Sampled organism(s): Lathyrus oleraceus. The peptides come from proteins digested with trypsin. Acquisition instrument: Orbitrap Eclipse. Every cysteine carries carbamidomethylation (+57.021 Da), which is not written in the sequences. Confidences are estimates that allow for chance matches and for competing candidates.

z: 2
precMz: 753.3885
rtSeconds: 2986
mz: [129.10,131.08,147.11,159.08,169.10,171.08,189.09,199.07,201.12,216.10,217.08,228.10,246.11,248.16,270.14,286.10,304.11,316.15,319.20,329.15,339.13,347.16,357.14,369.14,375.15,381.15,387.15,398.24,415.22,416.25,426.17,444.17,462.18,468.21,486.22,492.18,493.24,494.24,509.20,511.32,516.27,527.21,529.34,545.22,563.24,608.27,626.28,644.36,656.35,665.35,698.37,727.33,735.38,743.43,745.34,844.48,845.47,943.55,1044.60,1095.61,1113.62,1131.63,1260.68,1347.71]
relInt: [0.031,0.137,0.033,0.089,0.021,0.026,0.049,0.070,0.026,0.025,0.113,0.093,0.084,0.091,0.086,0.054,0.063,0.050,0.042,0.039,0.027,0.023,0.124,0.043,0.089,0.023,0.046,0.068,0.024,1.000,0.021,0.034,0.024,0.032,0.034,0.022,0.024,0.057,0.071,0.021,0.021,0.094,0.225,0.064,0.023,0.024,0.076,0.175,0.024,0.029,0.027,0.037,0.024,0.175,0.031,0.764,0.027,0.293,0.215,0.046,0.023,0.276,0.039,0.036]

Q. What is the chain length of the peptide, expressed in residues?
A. It has 15 residues.

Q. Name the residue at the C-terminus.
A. Lysine, K.

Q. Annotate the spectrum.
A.
129.10 → y1-H2O
131.08 → a2
147.11 → y1
159.08 → b2
169.10 → internal PA
171.08 → internal ST-H2O
189.09 → internal ST
199.07 → internal SQ(deam)-H2O
201.12 → internal TV
217.08 → internal SQ(deam)
228.10 → b3-H2O
246.11 → b3
248.16 → y2
270.14 → internal PAT
286.10 → internal SQ(deam)S-H2O
304.11 → internal SQ(deam)S
316.15 → internal TVD
319.20 → y3
347.16 → a4
357.14 → b4-H2O
375.15 → b4
398.24 → y4-H2O
415.22 → internal VTVD
416.25 → y4
444.17 → b5-H2O
462.18 → b5
511.32 → y5-H2O
529.34 → y5
545.22 → b6-H2O
563.24 → b6
644.36 → y6
665.35 → y13-H2O++
743.43 → y7
745.34 → b8-H2O
844.48 → y8
943.55 → y9
1044.60 → y10
1113.62 → y11-H2O
1131.63 → y11
1260.68 → y12
1347.71 → y13

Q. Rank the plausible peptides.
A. SASQ(deam)STVTVDIPATK (99%)

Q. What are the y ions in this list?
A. y1, y2, y3, y4, y5, y6, y7, y8, y9, y10, y11, y12 and y13.

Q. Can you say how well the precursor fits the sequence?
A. Taking 753.3883 as the calculated m/z, the error equals +0.3 ppm.

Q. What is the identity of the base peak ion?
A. For m/z 416.25, the assignment is y4: the last 4 residues (PATK), charge 1+.